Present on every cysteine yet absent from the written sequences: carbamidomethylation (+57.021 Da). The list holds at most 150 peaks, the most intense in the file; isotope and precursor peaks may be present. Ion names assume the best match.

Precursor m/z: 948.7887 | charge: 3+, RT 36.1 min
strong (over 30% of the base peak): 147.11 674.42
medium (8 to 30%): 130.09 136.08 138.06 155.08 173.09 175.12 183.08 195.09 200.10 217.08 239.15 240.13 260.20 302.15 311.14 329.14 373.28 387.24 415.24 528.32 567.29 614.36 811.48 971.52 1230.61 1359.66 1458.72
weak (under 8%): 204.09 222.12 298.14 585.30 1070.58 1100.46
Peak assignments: 147.11 (y1 +K), 260.20 (y2 +L), 373.28 (y3 +L), 674.42 (y6 +PGF), 811.48 (y7 +H), 971.52 (y8 +C), 1070.58 (y9 +V), 1230.61 (y10 +C), 1359.66 (y11 +E), 1458.72 (y12 +V), 329.14 (b3 +EAQ), 585.30 (b5 +KQ), 130.09 (y1-17), 183.08 (b2-18), 311.14 (b3-18), 567.29 (b5-18), 173.09 (a2), 155.08 (internal PG), 195.09 (internal GH), 200.10 (internal AQ), 217.08 (internal SE), 302.15 (internal PGF), 415.24 (internal PGFL), 528.32 (internal PGFLL), 136.08 (immonium Y)
Leading candidate: EAQKQEYGHSEVVECVCHPGFLLK, 0.99
Modifications: only the fixed ones
Calculated monoisotopic mass: 2843.3371 Da
Cleavages seen: 12 of 23
Residues whose order the peaks leave open: E1-Q3, K4-Q5, E6-V12, P19-F21

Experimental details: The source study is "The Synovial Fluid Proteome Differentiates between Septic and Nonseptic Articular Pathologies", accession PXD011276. Organism of origin: Equus caballus. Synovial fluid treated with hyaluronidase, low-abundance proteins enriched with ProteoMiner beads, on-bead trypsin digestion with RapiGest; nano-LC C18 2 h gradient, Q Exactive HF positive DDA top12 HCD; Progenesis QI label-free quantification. Proteolysis was carried out with trypsin.